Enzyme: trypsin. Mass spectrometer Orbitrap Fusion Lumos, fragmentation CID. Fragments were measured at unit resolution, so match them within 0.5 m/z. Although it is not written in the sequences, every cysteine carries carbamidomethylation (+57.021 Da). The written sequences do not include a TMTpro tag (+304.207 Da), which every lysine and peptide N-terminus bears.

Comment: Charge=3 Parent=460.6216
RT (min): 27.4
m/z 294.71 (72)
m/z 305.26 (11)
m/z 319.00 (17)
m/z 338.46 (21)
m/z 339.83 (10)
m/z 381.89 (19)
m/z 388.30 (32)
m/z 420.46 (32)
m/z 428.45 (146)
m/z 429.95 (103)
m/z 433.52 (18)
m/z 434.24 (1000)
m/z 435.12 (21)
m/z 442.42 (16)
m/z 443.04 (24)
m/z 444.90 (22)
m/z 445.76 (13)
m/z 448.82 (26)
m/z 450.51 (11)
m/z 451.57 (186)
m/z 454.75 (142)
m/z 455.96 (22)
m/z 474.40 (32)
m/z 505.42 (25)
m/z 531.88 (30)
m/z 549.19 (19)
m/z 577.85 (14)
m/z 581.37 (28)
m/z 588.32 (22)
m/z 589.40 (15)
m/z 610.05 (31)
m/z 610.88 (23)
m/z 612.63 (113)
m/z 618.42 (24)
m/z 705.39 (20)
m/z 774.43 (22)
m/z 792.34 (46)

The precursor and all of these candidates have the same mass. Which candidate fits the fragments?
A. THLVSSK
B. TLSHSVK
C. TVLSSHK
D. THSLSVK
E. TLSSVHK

Candidate C, TVLSSHK.

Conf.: 95%
Ions assigned:
294.71,y2(2+)
434.24,y1-NH3
435.12,y1-NH3 iso1
451.57,y1
454.75,parent-H2O(3+)
505.42,b2
588.32,y2
618.42,b3
705.39,b4
774.43,b5-H2O
792.34,b5